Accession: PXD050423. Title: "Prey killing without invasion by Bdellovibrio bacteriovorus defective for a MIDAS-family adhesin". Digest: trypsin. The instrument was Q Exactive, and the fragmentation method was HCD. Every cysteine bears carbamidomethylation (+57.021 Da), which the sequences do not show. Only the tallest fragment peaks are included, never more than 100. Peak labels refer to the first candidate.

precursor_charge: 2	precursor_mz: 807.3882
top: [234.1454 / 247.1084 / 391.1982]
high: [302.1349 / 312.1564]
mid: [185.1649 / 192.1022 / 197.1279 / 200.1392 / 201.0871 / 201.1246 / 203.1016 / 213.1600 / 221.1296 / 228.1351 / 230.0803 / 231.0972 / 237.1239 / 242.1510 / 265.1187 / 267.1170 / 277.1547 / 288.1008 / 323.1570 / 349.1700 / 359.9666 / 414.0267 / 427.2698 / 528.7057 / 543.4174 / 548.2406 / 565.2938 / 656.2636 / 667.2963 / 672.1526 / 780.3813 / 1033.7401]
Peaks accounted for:
234.1454: y2
237.1239: a2
247.1084: b2-H2O
265.1187: b2
302.1349: TEA internal
349.1700: y3
667.2963: y7
780.3813: y8
Likeliest peptide: YTEALQQIGSSSN[+0.9840]SK (confidence 0.60)
Precursor neutral mass: 1612.762 Da